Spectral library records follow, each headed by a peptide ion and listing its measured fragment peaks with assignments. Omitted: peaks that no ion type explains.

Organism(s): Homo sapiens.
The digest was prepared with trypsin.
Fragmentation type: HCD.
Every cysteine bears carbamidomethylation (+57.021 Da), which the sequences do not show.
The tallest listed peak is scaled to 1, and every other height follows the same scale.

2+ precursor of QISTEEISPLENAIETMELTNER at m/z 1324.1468
214.1548 0.195 <a2>; 242.1497 0.110 <b2>;
447.1715 0.100 <internal STEE>; 519.2521 0.314 <y4>;
542.2463 0.095 <b5-17>; 632.3344 0.228 <y5>;
670.3042 0.126 <b6-18>; 671.2959 0.096 <b6-17>;
688.3138 0.280 <b6>; 761.3813 0.222 <y6>;
784.3829 0.114 <b7-17>; 801.4049 0.120 <b7>;
870.4201 0.101 <b8-18>; 871.4072 0.090 <b8-17>;
888.4257 0.099 <b8>; 892.4333 0.212 <y7>;
993.4703 0.299 <y8>; 1122.5104 0.402 <y9>;
1235.5850 0.109 <y10>; 1306.6328 0.251 <y11>;
1307.6351 0.254 <y11 M+1>; 1315.6509 0.384 <p-17^2+>;
1420.6780 0.293 <y12>; 1549.7161 0.096 <y13>;
1759.8450 1.000 <y15>; 1846.8854 0.883 <y16>;
1959.9681 0.210 <y17>
Confidence in the match: confident, 99%

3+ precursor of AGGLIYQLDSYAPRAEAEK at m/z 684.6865
101.0716 0.119 <a2>; 129.0662 0.110 <b2>;
129.1026 0.249 <y1-18>; 130.0867 0.200 <y1-17>;
136.0760 0.688 <Y immonium>; 143.1184 0.219 <internal GL-28>;
147.1131 0.351 <y1>; 171.1132 0.066 <internal GL>;
186.0878 0.454 <b3>; 214.1559 0.067 <internal QL-28>;
228.1349 0.172 <internal GGL>; 242.1506 0.067 <internal QL>;
249.1610 0.135 <internal IY-28>; 258.1456 0.084 <y2-18>;
271.1770 1.000 <a4>; 276.1552 0.059 <y2>;
277.1553 0.077 <internal IY>; 292.1295 0.521 <internal YQ>;
299.1720 0.758 <b4>; 341.2186 0.058 <internal GGLI>;
347.1938 0.116 <y3>; 384.2616 0.253 <a5>;
405.2146 0.157 <internal IYQ>; 412.2570 0.126 <b5>;
520.2408 0.058 <internal YQLD>; 561.2842 0.162 <y10^2+>;
618.7968 0.182 <y11^2+>; 675.3381 0.315 <y12^2+>;
675.8409 0.333 <y12^2+ M+1>; 730.3652 0.132 <y13-18^2+>;
730.8588 0.271 <y13-17^2+>; 739.3695 0.222 <y13^2+>;
739.8706 0.232 <y13^2+ M+1>; 800.4284 0.245 <y7>;
812.3943 0.078 <y14-17^2+>; 820.9012 0.778 <y14^2+>;
821.4018 0.885 <y14^2+ M+1>; 868.9290 0.065 <y15-17^2+>;
871.4639 0.193 <y8>; 877.4426 0.263 <y15^2+>;
877.9435 0.312 <y15^2+ M+1>; 1034.5312 0.106 <y9>;
1121.5576 0.188 <y10>; 1236.5905 0.226 <y11>;
1349.6763 0.183 <b13>
Confidence in the match: confident, 99%

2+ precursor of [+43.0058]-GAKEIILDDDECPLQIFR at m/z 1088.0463
175.1185 0.292 <y1>; 243.1327 0.058 <internal EI>;
283.1394 0.253 <b3-17>; 300.1656 0.450 <b3>;
322.1855 0.291 <y2>; 339.2004 0.066 <internal PLQ>;
412.1818 0.176 <b4-17>; 429.2073 0.397 <b4>;
435.2711 0.239 <y3>; 514.2989 0.057 <a5>;
525.2681 0.292 <b5-17>; 542.2953 0.275 <b5>;
563.3267 0.165 <y4>; 638.3518 0.237 <b6-17>;
655.3726 0.164 <b6>; 773.4655 0.518 <y6>;
933.4977 0.340 <y7>; 1062.5344 0.311 <y8>;
1177.5631 0.292 <y9>; 1292.5903 0.332 <y10>;
1407.6196 0.896 <y11>; 1502.6901 0.066 <y12-18>;
1503.6963 0.068 <y12-17>; 1520.6979 1.000 <y12>;
1633.7880 0.747 <y13>; 1746.8556 0.167 <y14>;
1747.8654 0.232 <y14 M+1>
Confidence in the match: confident, 99%

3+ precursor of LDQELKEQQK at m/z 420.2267
129.1027 0.230 <y1-18>; 130.0870 0.020 <y1-17>;
147.1131 0.114 <y1>; 201.1240 0.149 <a2>;
229.1186 0.115 <b2>; 240.0984 0.053 <internal QE-18>;
242.1888 0.022 <internal LK>; 244.0941 0.175 <internal DQ>;
258.1095 0.019 <internal QE>; 258.1451 0.058 <y2-17>;
275.1714 0.032 <y2>; 322.1733 0.017 <y5-17^2+>;
330.6867 0.029 <y5^2+>; 357.1718 0.021 <b3>;
373.1367 0.172 <internal DQE>; 385.2192 0.032 <y3-18>;
386.2061 0.062 <y3-17>; 387.2268 0.078 <y6^2+>;
403.2324 0.022 <y3>; 442.7452 0.121 <y7-18^2+>;
451.7525 0.022 <y7^2+>; 452.2562 0.024 <y7^2+ M+1>;
486.2230 0.034 <b4>; 506.7758 0.153 <y8-18^2+>;
507.2701 0.392 <y8-17^2+>; 515.2538 0.018 <y4-17>;
515.7854 0.162 <y8^2+>; 532.2736 0.128 <y4>;
564.2904 0.031 <y9-18^2+>; 564.7872 0.117 <y9-17^2+>;
573.2957 1.000 <y9^2+>; 660.3679 0.156 <y5>;
773.4487 0.150 <y6>; 902.4885 0.137 <y7>
Confidence in the match: confident, 99%

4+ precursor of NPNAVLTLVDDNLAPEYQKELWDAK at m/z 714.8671
102.0556 0.145 <E immonium>; 129.1025 0.299 <y1-18>;
136.0760 0.375 <Y immonium>; 147.1129 0.177 <y1>;
159.0918 0.317 <W immonium>; 187.1443 0.206 <internal LT-28>;
200.1397 0.138 <y2-18>; 215.1394 0.154 <internal LT>;
218.1502 0.416 <y2>; 227.1033 0.150 <internal PE>;
228.1345 0.147 <internal NL>; 230.0773 0.149 <internal DN>;
333.1767 0.147 <y3>; 345.1046 0.266 <internal DDN>;
382.2077 0.132 <internal PNAV>; 397.1817 0.238 <b4>;
458.1870 0.176 <internal DDNL>; 496.2503 0.365 <b5>;
609.3372 0.297 <b6>; 692.3724 0.624 <b7-18>;
703.8521 1.000 <y11^2+>; 710.3839 0.480 <b7>;
739.3702 0.815 <y12^2+>; 795.9115 0.190 <y13^2+>;
805.4572 0.435 <b8-18>; 823.4656 0.340 <b8>;
889.4835 0.161 <y7>; 910.4481 0.159 <y15^2+>;
959.4543 0.241 <y16-17^2+>; 967.9611 0.343 <y16^2+>;
968.4631 0.476 <y16^2+ M+1>; 1180.5948 0.128 <y9>;
1406.6970 0.505 <y11>
Confidence in the match: confident, 98%